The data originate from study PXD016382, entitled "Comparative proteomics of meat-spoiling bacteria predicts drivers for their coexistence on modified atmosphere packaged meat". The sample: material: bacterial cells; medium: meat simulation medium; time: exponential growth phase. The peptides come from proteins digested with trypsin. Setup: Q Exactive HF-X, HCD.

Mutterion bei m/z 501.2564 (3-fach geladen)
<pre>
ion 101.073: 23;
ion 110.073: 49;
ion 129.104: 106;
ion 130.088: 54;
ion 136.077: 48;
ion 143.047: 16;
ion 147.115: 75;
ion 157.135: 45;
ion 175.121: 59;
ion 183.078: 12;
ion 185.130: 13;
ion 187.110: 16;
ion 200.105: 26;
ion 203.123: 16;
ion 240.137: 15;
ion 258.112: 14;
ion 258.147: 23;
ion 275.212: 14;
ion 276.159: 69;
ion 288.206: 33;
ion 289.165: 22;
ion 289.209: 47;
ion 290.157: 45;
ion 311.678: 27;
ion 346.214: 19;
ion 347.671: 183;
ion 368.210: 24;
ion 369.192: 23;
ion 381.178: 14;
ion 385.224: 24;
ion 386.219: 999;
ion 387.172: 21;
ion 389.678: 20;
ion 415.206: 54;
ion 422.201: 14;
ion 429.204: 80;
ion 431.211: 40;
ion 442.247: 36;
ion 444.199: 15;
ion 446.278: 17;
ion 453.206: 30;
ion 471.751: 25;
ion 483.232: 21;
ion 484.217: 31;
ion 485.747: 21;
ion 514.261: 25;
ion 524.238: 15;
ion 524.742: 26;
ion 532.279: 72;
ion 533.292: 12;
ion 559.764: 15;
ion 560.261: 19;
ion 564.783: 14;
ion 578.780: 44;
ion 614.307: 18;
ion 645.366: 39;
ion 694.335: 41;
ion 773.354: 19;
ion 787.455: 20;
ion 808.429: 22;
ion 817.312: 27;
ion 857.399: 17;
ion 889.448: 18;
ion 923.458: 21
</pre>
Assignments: 101.073 is immonium Q; 110.073 is immonium H; 129.104 is y1-H2O; 130.088 is y1-NH3; 136.077 is immonium Y; 147.115 is y1; 258.112 is int(GEA); 258.147 is y2-NH3; 290.157 is b5++; 346.214 is y3; 347.671 is b6++; 385.224 is b3; 429.204 is b7++; 442.247 is b4; 485.747 is b8++; 514.261 is b9++; 532.279 is y5; 578.780 is b10++; 645.366 is y6; 694.335 is b6; 808.429 is y7; 857.399 is b7; 923.458 is y8
Possible peptides:
1. RLDGHDYIGEAQK, 99%
Mods: none | Molecular formula: C64H100N20O22 | Precursor error: +10.2 ppm | Matched intensity: 35% | Bond coverage: 9 of 12 | Stretches of unproven order: R1-D3, A11-Q12